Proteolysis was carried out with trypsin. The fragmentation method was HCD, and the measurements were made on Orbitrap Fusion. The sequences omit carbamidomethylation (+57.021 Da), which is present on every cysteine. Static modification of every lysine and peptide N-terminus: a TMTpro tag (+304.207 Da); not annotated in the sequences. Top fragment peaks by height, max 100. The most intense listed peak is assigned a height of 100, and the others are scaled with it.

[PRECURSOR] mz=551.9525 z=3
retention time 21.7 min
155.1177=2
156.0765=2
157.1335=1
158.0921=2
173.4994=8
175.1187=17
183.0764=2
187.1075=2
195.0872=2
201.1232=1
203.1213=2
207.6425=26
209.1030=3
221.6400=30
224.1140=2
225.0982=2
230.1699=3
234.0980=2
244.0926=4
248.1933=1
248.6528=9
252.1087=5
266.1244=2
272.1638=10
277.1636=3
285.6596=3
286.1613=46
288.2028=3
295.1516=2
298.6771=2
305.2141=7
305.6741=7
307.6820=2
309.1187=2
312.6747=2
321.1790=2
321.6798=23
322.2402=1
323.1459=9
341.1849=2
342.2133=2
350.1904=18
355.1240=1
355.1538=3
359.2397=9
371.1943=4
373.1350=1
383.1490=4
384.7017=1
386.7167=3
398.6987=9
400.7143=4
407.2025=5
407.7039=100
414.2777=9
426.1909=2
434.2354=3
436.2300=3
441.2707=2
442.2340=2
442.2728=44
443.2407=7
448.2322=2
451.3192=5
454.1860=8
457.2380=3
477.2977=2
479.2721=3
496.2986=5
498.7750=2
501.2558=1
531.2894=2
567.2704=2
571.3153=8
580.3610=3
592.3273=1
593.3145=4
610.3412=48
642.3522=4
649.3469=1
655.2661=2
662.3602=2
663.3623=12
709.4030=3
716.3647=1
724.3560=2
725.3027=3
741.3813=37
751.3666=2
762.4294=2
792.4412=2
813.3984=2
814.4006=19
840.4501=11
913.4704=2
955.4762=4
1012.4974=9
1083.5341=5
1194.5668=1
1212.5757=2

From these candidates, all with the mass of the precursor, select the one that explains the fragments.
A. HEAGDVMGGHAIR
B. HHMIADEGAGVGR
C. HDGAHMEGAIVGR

Candidate A.

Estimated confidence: 0.99
Peaks accounted for: 158.09 = y1-NH3; 175.12 = y1; 195.09 = int GH; 209.10 = int HA; 221.64 = b1^2; 244.09 = int AGD; 248.65 = y4^2; 252.11 = int GGH; 266.12 = int GHA; 277.16 = y5^2; 286.16 = b2^2; 288.20 = y2; 305.21 = whole tag; 305.67 = y6^2; 312.67 = b3-H2O^2; 321.68 = b3^2; 323.15 = int GGHA; 341.18 = b4-H2O^2; 342.21 = y3-NH3; 350.19 = b4^2; 359.24 = y3; 371.19 = y7^2; 373.14 = int EAGD; 383.15 = int MGGH; 398.70 = b5-H2O^2; 407.70 = b5^2; 414.28 = a1; 442.27 = b1; 448.23 = b6-H2O^2; 457.24 = b6^2; 479.27 = y4-NH3; 496.30 = y4; 571.32 = b2; 593.31 = y6-NH3; 610.34 = y6; 642.35 = b3; 724.36 = y7-NH3; 741.38 = y7; 814.40 = b5; 840.45 = y8; 913.47 = b6; 955.48 = y9; 1012.50 = y10; 1083.53 = y11; 1194.57 = y12-H2O; 1212.58 = y12